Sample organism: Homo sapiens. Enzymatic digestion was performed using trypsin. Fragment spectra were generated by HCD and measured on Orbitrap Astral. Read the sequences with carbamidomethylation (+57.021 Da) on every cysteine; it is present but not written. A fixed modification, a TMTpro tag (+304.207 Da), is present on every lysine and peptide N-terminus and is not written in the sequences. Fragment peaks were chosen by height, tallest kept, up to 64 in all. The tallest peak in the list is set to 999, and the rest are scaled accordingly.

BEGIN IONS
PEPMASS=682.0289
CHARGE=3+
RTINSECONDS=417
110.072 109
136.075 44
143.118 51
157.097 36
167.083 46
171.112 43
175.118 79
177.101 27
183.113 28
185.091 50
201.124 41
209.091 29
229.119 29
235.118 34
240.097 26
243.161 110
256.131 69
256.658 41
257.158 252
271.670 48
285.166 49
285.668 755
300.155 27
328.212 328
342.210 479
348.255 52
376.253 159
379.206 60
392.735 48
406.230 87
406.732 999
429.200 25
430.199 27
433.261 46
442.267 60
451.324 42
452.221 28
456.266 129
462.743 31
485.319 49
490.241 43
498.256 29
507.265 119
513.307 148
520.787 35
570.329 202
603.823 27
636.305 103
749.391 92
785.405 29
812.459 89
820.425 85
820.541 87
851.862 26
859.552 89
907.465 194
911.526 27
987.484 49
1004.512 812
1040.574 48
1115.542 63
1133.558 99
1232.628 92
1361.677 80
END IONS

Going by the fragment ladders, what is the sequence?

The 3+ precursor ion, m/z 682.0289, has neutral mass 2043.065 Da.

y ladder as read from the C-terminus, with water plus a proton (19.018) as the base:
y1 175.118: +156.100 = R
y3 379.206: +204.088 = tentatively F + G, order unknown
y4 507.265: +128.059 = Q
y5 636.305: +129.040 = E
y6 749.391: +113.086 = L/I
y7 820.425: +71.034 = A
y8 907.465: +87.040 = S
y9 1004.512: +97.047 = P
y10 1133.558: +129.046 = E
y11 1232.628: +99.070 = V
y12 1361.677: +129.049 = E
MH+ exceeds the last y ion by 682.40, corresponding to an open gap

b-ion ladder, read starting at the N-terminus, from a single proton (1.007):
b1 376.253: +375.246 = A with the terminal +304.21
b2 513.307: +137.054 = H
b3 570.329: +57.022 = G
b5 812.459: +242.130 = tentatively E + L/I, order unknown
b6 911.526: +99.067 = V
b7 1040.574: +129.048 = E

Across the two ladders, b 570.329 to the complement of y 1361.677: 113.07 = L/I

Sequence with mass gaps: AHGLEVEPSALEQ[204.088 Da]R. Leu and Ile weigh the same, so both are written L.

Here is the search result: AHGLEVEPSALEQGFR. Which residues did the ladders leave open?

Gap 204.088 -> GF (204.090)
Calculated mass 2043.071 Da; observed 2043.065 Da.

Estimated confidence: 99%
Interpreted peaks: {"175.118": "y1", "379.206": "y3", "507.265": "y4", "636.305": "y5", "749.391": "y6", "820.425": "y7", "907.465": "y8", "1004.512": "y9", "1133.558": "y10", "1232.628": "y11", "1361.677": "y12", "376.253": "b1", "513.307": "b2", "257.158": "b2²⁺", "570.329": "b3", "285.668": "b3²⁺", "342.210": "b4²⁺", "812.459": "b5", "406.732": "b5²⁺", "911.526": "b6", "456.266": "b6²⁺", "1040.574": "b7", "520.787": "b7²⁺", "490.241": "y4-NH3", "987.484": "y9-NH3", "1115.542": "y10-H2O", "603.823": "b9-H2O²⁺", "348.255": "a1", "485.319": "a2", "143.118": "GL-CO internal", "157.097": "PS-CO internal", "171.112": "GL internal", "185.091": "PS internal", "201.124": "EV-CO internal", "229.119": "EV internal", "256.131": "PSA internal", "300.155": "GLE internal", "498.256": "PSALE internal", "110.072": "immonium H"}